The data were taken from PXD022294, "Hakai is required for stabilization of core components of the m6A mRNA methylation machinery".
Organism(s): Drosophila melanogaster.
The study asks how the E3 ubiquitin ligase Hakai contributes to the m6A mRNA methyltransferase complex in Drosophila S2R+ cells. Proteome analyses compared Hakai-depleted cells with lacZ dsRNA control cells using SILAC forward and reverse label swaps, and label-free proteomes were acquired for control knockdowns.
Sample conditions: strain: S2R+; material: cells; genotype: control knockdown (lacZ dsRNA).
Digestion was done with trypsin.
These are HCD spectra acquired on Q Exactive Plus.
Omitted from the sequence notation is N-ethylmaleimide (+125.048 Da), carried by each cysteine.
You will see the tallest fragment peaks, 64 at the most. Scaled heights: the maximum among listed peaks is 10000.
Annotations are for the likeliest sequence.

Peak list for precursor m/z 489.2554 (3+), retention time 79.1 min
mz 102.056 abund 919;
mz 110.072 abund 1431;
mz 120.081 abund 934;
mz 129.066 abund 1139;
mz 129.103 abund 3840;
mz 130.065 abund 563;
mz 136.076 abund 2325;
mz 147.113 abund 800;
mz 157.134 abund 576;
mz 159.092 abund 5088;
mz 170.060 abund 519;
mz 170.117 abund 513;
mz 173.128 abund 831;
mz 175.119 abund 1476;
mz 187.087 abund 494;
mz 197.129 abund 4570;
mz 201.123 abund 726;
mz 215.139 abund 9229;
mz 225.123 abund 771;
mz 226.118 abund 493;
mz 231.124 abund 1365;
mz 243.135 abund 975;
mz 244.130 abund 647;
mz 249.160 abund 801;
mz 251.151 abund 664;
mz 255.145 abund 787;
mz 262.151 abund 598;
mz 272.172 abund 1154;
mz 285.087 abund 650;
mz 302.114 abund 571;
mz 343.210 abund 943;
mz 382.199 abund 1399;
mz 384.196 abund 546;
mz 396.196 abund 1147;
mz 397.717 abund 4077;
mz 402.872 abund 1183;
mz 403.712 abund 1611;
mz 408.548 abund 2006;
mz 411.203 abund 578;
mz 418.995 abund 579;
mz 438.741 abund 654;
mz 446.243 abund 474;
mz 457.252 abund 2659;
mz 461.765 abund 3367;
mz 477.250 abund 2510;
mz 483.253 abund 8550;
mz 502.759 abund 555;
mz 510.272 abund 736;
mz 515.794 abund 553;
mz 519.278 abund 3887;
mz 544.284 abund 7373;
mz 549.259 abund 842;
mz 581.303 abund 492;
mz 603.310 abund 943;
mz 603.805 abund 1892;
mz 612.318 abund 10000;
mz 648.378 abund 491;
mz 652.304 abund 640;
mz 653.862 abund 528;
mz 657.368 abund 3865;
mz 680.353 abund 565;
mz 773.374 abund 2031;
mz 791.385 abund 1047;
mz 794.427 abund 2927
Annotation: 175.12: y1 | 272.17: y2 | 343.21: y3 | 457.25: y4 | 544.28: y5 | 657.37: y6 | 794.43: y7 | 397.72: y7++ | 461.77: y8++ | 519.28: y9++ | 612.32: y10++ | 408.55: y10+++ | 446.24: y11+++ | 243.14: b2 | 255.15: y2-NH3 | 510.27: y9-H2O++ | 603.31: y10-H2O++ | 603.81: y10-NH3++ | 225.12: b2-H2O | 411.20: b3-H2O | 791.39: b6-H2O | 396.20: b6-H2O++ | 102.06: a1 | 215.14: a2 | 483.25: p-H2O+++ | 173.13: internal LS-CO | 201.12: internal LS | 244.13: internal DK | 251.15: internal HL | 302.11: internal WD | 110.07: imm H | 159.09: imm W
Suggested sequence: EIWDKHLSNAPR
Estimated confidence: 99%
Mods: none | Chemical formula: C65H100N20O19 | Explained intensity: 70% | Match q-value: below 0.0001 | Protein match: Leucine-rich PPR motif-containing protein, mitochondrial (bsf, Q9VJ86) | Position in protein: 1267-1278 | Neutral mass: 1464.744 Da | Order taken from the database: none